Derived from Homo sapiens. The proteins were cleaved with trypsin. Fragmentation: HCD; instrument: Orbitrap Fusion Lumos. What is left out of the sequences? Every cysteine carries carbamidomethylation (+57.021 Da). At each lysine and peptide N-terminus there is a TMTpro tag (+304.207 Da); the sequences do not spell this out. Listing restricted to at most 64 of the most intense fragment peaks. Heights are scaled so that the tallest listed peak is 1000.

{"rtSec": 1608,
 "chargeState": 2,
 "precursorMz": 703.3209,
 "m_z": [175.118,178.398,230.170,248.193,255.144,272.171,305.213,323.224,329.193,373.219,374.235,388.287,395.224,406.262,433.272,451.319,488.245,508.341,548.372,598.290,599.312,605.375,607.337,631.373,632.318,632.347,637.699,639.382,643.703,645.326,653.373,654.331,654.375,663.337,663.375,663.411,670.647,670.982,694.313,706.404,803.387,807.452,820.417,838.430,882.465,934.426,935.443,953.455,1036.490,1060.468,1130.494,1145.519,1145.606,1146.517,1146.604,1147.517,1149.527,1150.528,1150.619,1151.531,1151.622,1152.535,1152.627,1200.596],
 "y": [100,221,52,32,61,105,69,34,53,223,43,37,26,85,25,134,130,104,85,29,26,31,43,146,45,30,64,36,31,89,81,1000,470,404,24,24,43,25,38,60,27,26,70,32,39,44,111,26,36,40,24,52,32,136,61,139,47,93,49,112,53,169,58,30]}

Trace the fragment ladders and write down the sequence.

Precursor m/z = 703.3209, charge = 2+, neutral mass = 1404.627 Da.

Take water plus a proton (19.018) as the start and read the y series from the C-terminus:
y1 175.118: +156.100 = R
y2 272.171: +97.053 = P
y3 373.219: +101.048 = T
y4 488.245: +115.026 = D
y ion 803.387: +315.142 = an unread stretch
y ion 934.426: +131.039 = M
Between the last y ion and the whole peptide (MH+): 471.21 = S(+79.97) with the terminal +304.21

So far the sequence reads S[Phospho]M<gap 315.142>DTPR, with masses in place of the unread parts.

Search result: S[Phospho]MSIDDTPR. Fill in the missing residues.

315.142 = SID (calculated 315.143)
Peptide mass: 1404.628 Da (calculated).

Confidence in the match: 99%
Explained peaks: precursor-H3PO4^2+ (654.331); y3 (373.219); y4 (488.245); b6-H3PO4 (935.443); y2 (272.171); y1 (175.118); b5-H3PO4 (820.417); cleaved tag (305.213); y2-NH3 (255.144); y8 (934.426); precursor-H2O^2+ (694.313); b7-H3PO4 (1036.490); y7 (803.387)